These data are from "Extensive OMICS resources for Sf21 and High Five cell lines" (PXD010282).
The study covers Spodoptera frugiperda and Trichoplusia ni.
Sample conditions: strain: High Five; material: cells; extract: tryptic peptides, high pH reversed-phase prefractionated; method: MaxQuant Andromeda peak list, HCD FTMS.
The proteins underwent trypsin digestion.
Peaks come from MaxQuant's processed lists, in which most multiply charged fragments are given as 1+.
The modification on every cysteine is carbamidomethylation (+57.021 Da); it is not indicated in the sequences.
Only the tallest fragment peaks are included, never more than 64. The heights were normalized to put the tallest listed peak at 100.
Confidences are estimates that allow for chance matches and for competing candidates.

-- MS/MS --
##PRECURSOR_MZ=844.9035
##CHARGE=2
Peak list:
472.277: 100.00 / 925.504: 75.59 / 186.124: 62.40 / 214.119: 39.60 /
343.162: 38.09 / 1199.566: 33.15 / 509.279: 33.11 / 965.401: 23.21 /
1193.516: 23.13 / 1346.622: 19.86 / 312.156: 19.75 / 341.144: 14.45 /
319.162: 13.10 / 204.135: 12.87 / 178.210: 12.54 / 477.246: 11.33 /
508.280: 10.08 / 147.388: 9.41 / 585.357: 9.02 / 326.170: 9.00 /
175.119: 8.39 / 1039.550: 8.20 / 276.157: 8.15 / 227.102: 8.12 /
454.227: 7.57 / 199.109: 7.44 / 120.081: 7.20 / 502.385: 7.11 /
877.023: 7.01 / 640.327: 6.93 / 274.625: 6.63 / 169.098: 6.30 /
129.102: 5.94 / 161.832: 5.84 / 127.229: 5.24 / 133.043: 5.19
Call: NVEFCNPENLPVEK 0.99
PTMs: only the fixed ones; Elemental formula: C73H113N19O25S; Mass error: +2.9 ppm; Matched intensity: 67%; Bond coverage: 8 of 13; Protein match: Activating signal cointegrator 1 complex subunit 2 isoform X1 (LOC113503989, A0A7E5WMJ3); Protein's organism: Trichoplusia ni; Residues whose order the peaks leave open: N1-V2, P7-N9, P11-V12, E13-K14
Marked peaks: y2 (276.157); y4 (472.277); y5 (585.357); y8 (925.504); y9 (1039.550); y10 (1199.566); y11 (1346.622); b2 (214.119); b3 (343.162); y1-H2O (129.102); a2 (186.124); internal PE-CO (199.109); internal PE (227.102); internal PVE (326.170); internal NPE (341.144); internal PENL (454.227); Imm-F (120.081); Imm-C(cam) (133.043)